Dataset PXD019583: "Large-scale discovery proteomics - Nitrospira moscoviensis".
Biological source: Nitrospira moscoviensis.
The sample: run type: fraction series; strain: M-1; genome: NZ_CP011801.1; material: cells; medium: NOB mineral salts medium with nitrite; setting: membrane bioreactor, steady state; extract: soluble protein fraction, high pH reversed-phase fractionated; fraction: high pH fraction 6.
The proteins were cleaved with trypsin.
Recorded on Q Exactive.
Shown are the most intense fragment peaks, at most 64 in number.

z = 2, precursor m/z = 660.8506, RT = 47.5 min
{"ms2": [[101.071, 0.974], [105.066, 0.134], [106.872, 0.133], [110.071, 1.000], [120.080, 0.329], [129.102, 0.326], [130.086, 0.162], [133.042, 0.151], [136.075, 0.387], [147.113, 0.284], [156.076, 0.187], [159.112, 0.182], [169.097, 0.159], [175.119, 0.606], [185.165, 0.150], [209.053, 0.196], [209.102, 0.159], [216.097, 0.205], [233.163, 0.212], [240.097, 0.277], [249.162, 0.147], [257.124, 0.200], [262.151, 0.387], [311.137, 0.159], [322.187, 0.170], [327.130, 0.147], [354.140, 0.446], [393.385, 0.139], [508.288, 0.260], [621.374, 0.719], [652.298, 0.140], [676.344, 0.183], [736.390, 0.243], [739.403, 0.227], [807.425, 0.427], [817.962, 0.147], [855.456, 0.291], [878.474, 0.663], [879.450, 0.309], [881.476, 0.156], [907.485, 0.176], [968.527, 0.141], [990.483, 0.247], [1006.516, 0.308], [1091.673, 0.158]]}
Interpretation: VSQQAADLFVSR (good)
Modified residues: none
Elemental formula: C57H93N17O19
Monoisotopic mass: 1319.6834 Da
Precursor mass error: +2.5 ppm
Protein: DUF4340 domain-containing protein (NITMOv2_1172, A0A0K2G9H5)
Protein's organism: Nitrospira moscoviensis
Peak identities: 101.071 -> Imm-Q, 621.374 -> y5, 878.474 -> y8, 175.119 -> y1, 807.425 -> y7, 262.151 -> y2, 120.080 -> Imm-F, 1006.516 -> y9, 508.288 -> y4, 736.390 -> y6, 159.112 -> a2, 169.097 -> b2-H2O